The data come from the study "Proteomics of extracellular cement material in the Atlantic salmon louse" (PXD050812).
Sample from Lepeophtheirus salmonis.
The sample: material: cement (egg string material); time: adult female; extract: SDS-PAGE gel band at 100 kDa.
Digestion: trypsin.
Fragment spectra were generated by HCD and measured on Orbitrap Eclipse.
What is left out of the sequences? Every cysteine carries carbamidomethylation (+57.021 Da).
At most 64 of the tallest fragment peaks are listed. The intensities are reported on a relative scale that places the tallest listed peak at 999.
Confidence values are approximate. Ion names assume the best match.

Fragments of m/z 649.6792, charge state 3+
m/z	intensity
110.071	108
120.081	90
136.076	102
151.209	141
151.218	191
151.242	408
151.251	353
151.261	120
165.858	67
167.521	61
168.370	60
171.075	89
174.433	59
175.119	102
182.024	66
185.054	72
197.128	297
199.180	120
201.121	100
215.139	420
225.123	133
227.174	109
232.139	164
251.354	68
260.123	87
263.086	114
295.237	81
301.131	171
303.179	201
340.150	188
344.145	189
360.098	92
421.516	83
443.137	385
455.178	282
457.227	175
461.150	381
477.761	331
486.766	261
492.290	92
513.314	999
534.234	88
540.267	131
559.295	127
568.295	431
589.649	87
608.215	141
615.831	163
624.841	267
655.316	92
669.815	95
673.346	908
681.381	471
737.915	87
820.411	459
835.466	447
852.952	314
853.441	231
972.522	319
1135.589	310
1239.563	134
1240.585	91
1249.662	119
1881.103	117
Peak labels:
110.07: imm. H
120.08: imm. F
136.08: imm. Y
175.12: y1
215.14: a2
225.12: b2-H2O
340.15: b3-H2O
344.15: internal LDD
455.18: b4-H2O
457.23: internal LDDI
477.76: y8-H2O++
486.77: y8++
492.29: y4
559.30: y9-H2O++
568.30: y9++
615.83: y10-H2O++
624.84: y10++
681.38: y11++
737.92: y12++
835.47: y7
852.95: y14++
972.52: y8
1135.59: y9
Likeliest peptide: ELDDILIYHTEIVFAR
Reliability: 99%
Modified residues: none; Formula: C90H139N21O27; Mass error: +0.4 ppm; Explained intensity: 41%; Cleavages seen: 9 of 15; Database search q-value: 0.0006; Neutral mass: 1946.016 Da